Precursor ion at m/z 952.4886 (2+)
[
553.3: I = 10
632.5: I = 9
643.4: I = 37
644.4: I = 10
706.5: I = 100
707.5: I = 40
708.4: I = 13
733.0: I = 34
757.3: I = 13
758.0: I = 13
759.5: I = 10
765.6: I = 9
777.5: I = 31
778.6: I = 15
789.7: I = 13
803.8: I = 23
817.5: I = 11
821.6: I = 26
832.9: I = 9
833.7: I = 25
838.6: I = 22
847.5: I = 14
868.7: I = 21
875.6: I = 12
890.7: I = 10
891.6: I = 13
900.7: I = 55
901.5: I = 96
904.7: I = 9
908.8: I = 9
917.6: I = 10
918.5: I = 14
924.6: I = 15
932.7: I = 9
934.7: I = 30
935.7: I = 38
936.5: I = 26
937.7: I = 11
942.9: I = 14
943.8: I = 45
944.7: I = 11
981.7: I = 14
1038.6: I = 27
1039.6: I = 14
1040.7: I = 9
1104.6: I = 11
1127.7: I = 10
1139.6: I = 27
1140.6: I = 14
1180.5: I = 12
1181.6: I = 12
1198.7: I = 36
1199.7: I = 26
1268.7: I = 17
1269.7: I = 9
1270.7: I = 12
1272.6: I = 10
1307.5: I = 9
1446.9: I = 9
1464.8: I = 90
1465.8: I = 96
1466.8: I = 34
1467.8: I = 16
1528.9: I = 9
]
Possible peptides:
- APASLPVETGGFAPPAHER (99%)
Formula: C85H130N24O26; Precursor error: +2.0 ppm; Species: Leishmania infantum; Precursor neutral mass: 1902.963 Da
Fragment ions: 706.5 [y6]; 707.5 [y6 13C]; 733.0 [y14++]; 765.6 [b8]; 777.5 [y7]; 778.6 [y7 13C]; 789.7 [y15++]; 838.6 [a9]; 868.7 [y17++]; 924.6 [y8]; 943.8 [parent-H2O++]; 981.7 [y9]; 1038.6 [y10]; 1039.6 [y10 13C]; 1127.7 [b12]; 1139.6 [y11]; 1140.6 [y11 13C]; 1198.7 [b13]; 1199.7 [b13 13C]; 1268.7 [y12]; 1269.7 [y12 13C]; 1464.8 [y14]; 1465.8 [y14 13C]

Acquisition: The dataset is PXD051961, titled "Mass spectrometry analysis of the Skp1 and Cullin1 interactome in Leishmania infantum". Sample organism: Leishmania infantum. Affinity purification–mass spectrometry was used to define the interactomes of the Cullin-1-RING ligase components SKP1 and CUL1 in Leishmania infantum promastigotes. Lines expressing endogenously tagged 3xmyc-mCherry::SKP1 or 3xmyc-mCherry::CUL1 (three replicates each) were immunoprecipitated with anti-myc beads and compared to the untagged parental Cas9 T7 line (two replicates) as a negative control. Sample details: material: promastigote cells; genotype: parental Cas9 T7 (untagged control); treatment: anti-myc pull-down, no bait (control); extract: anti-myc immunoprecipitate, on-bead tryptic digest. Proteolytic enzyme: trypsin. Peptides were fragmented with CID and the spectra were recorded on LTQ Orbitrap Velos. The fragment scans are low resolution (about ±0.5 m/z).